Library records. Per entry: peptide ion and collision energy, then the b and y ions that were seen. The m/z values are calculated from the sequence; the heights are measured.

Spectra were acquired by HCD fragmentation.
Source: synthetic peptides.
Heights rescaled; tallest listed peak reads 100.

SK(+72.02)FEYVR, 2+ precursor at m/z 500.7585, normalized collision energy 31
175.119 = 13 y1; 274.187 = 4 y2; 288.155 = 27 b2; 364.169 = 1 b5^2+; 413.703 = 1 b6^2+; 435.224 = 5 b3; 437.251 = 13 y3; 457.243 = 7 y6^2+
564.266 = 1 b4; 566.293 = 21 y4; 713.362 = 100 y5; 913.478 = 2 y6

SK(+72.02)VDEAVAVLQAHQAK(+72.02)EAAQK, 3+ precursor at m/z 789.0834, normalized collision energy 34
147.113 = 6 y1; 275.171 = 8 y2; 288.155 = 100 b2; 346.208 = 10 y3; 387.224 = 23 b3; 401.203 = 2 b7^2+; 417.246 = 11 y4; 486.256 = 2 b9^2+
502.251 = 4 b4; 541.783 = 2 y9^2+; 546.288 = 6 y5; 577.302 = 2 y10^2+; 631.293 = 2 b5; 641.331 = 3 y11^2+; 697.873 = 11 y12^2+; 702.330 = 2 b6
746.404 = 6 y6; 747.407 = 11 y13^2+; 774.904 = 2 b14^2+; 782.926 = 20 y14^2+; 817.441 = 11 y7; 832.460 = 10 y15^2+; 867.979 = 11 y16^2+; 872.436 = 1 b8
932.500 = 6 y17^2+; 945.500 = 13 y8; 990.013 = 21 y18^2+; 1039.547 = 20 y19^2+; 1082.559 = 24 y9; 1153.596 = 19 y10; 1281.655 = 18 y11; 1283.684 = 5 b12
1394.739 = 24 y12; 1493.807 = 10 y13; 1564.844 = 12 y14; 1663.913 = 2 y15

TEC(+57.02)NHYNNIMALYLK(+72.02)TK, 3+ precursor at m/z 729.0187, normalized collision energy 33
147.113 = 26 y1; 231.098 = 22 b2; 248.160 = 18 y2; 448.277 = 71 y3; 561.361 = 65 y4; 724.424 = 93 y5; 837.508 = 53 y6; 908.545 = 96 y7
1039.586 = 100 y8